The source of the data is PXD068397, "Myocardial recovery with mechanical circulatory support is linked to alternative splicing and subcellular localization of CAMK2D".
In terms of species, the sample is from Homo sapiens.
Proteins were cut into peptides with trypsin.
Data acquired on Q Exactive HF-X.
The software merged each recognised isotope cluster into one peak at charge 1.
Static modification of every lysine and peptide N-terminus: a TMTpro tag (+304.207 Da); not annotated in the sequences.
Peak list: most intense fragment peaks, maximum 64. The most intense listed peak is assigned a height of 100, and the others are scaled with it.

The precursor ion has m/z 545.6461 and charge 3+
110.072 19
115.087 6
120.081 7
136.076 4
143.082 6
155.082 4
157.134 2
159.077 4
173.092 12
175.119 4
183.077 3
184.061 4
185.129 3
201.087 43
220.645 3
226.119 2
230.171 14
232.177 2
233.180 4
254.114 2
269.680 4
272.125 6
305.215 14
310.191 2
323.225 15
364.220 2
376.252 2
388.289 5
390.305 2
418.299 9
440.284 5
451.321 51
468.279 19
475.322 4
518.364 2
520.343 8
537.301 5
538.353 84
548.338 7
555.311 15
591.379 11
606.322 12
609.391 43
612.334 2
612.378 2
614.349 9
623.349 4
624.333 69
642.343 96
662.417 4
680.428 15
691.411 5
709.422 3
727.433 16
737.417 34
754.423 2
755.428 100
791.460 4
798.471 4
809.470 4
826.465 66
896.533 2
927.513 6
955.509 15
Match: YSSLAEAASK, high, 99%
Molecular formula: C60[13C]14H121N13[15N]4O23 | Calculated mass: 1633.9172 Da | Error: -0.5 ppm | Backbone bonds with an ion: 9 of 9 | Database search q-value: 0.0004 | Protein: Carbonic anhydrase 1 (CA1, P00915) | Position in protein: 129-138
Marked peaks: 115.09 -> internal-AA-CO, 136.08 -> imm Y, 143.08 -> internal-AA, 157.13 -> internal-LA-CO, 159.08 -> internal-AS, 173.09 -> internal-AE-CO, 183.08 -> internal-AE-H2O, 185.13 -> internal-LA, 201.09 -> internal-AE, 254.11 -> internal-AEA-H2O, 269.68 -> y2^2, 272.13 -> internal-AEA, 305.22 -> tag ion, 440.28 -> a1, 451.32 -> y1, 468.28 -> b1, 520.34 -> y2-H2O, 537.30 -> b2-H2O, 538.35 -> y2, 555.31 -> b2, 591.38 -> y3-H2O, 609.39 -> y3, 614.35 -> a3, 624.33 -> b3-H2O, 642.34 -> b3, 662.42 -> y4-H2O, 680.43 -> y4, 727.43 -> a4, 737.42 -> b4-H2O, 755.43 -> b4, 791.46 -> y5-H2O, 798.47 -> a5, 809.47 -> y5, 826.47 -> b5, 927.51 -> a6, 955.51 -> b6